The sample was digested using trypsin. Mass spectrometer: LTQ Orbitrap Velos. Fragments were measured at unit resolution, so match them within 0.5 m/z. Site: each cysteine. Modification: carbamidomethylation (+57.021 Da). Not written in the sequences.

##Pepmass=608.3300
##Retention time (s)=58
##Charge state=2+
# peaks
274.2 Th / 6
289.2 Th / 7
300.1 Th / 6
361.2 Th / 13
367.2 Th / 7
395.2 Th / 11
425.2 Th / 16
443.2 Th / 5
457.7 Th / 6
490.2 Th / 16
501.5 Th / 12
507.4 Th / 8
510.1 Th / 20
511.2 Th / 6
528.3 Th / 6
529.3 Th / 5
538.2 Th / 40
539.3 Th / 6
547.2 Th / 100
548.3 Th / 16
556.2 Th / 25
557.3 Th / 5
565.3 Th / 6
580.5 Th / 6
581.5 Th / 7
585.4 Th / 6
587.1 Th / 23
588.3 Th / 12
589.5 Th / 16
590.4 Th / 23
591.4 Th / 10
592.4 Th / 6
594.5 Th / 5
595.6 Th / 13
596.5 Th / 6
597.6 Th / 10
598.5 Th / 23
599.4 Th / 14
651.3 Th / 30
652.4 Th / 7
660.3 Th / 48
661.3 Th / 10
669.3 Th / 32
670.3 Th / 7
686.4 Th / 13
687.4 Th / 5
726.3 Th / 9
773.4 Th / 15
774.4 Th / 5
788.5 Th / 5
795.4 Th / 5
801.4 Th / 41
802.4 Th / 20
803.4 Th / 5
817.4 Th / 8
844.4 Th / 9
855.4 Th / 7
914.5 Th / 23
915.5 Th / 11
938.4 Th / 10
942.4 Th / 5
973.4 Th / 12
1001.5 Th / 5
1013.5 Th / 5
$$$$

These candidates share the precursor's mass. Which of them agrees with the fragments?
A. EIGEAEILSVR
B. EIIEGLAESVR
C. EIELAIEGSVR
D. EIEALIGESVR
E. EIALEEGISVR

Choose D, EIEALIGESVR. Matched ions (b and y): 7 for A, 7 for B, 10 for C, 14 for D and 8 for E.

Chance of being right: 0.99
Marked peaks:
- 361.2: y_3
- 425.2: b_4-H2O
- 443.2: b_4
- 490.2: y_4
- 528.3: a_5
- 538.2: b_5-H2O
- 539.3: b_5-H2O isotope
- 547.2: y_5
- 548.3: y_5 isotope
- 556.2: b_5
- 557.3: b_5 isotope
- 651.3: b_6-H2O
- 652.4: b_6-H2O isotope
- 660.3: y_6
- 661.3: y_6 isotope
- 669.3: b_6
- 670.3: b_6 isotope
- 726.3: b_7
- 773.4: y_7
- 774.4: y_7 isotope
- 844.4: y_8
- 855.4: b_8
- 914.5: a_9
- 942.4: b_9
- 973.4: y_9
- 1013.5: a_10